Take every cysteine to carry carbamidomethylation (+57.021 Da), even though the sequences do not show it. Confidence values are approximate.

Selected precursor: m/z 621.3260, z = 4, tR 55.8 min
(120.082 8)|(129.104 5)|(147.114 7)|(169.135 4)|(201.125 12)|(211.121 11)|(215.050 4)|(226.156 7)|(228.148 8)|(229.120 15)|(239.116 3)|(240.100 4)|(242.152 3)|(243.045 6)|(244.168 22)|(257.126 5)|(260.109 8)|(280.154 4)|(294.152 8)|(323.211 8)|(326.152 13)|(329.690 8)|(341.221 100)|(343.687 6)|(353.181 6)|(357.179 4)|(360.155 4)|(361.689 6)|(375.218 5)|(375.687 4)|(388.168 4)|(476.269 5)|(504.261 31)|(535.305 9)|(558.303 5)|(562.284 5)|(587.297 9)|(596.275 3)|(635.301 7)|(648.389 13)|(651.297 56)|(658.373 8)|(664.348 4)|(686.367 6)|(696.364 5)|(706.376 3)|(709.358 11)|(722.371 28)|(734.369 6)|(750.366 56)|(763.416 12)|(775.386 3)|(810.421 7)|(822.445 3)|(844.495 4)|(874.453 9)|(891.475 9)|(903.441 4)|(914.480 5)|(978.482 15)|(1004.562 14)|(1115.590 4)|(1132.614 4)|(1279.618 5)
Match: ARFEM[Oxidation]VLDLMQQLQDLGHPPK
Assignment confidence: 0.99
Modifications: oxidation on M5; Molecular formula: C109H176N30O32S2; Calculated monoisotopic mass: 2481.2508 Da; From protein: Peroxisomal biogenesis factor 19 (PEX19, P40855); Residues: 246-266; Species: Homo sapiens; Residues the ladder does not order: A1-R2, M10-Q11, G17-H18
Fragment annotation: [(120.082, "Imm-F"), (129.104, "y1-H2O"), (147.114, "y1"), (201.125, "internal-LD-CO"), (211.121, "b2-NH3"), (226.156, "y2-H2O"), (228.148, "b2"), (229.120, "internal-LD"), (242.152, "internal-QL"), (244.168, "y2"), (257.126, "internal-QQ"), (260.109, "internal-MQ"), (323.211, "y3-H2O"), (326.152, "b5++"), (341.221, "y3"), (357.179, "internal-LQD"), (375.218, "b3"), (375.687, "b6++"), (388.168, "internal-MQQ"), (476.269, "a4"), (504.261, "b4"), (535.305, "y5"), (558.303, "y10-NH3++"), (587.297, "b5-CH4SO"), (648.389, "y6"), (651.297, "b5"), (686.367, "b6-CH4SO"), (696.364, "y12++"), (722.371, "a6"), (750.366, "b6"), (763.416, "y7"), (810.421, "y14++"), (874.453, "y8-NH3"), (891.475, "y8"), (914.480, "b8-CH4SO"), (978.482, "b8"), (1004.562, "y9"), (1115.590, "y10-NH3"), (1132.614, "y10")]

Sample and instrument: The sample derives from Homo sapiens. Protease: trypsin. Spectra were acquired by HCD fragmentation.